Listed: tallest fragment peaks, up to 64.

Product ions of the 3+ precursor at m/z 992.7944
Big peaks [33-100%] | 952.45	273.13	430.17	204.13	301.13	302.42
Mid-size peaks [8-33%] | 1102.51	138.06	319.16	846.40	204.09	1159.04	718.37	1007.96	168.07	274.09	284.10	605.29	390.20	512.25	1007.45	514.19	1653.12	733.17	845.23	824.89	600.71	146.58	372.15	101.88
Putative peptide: NWETEITAQPDGGK[Carboxymethyl]TENC[Carbamidomethyl]AVLSGAANGK
ID confidence: 0.30
Neutral mass: 2975.361 Da
Annotated peaks:
ion	m/z
y2	204.13
a2	273.13
b2-NH3	284.10
b2	301.13
b3	430.17
b4-NH3	514.19
y17(2+)	846.40
y19(2+)	952.45
y20-NH3(2+)	1007.96
y22(2+)	1102.51

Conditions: Sample origin: Homo sapiens. Sample details: material: synovial fluid; clinical group: knee osteoarthritis. Protease used: trypsin. The instrument in this experiment was Q Exactive HF-X; ions were fragmented by HCD.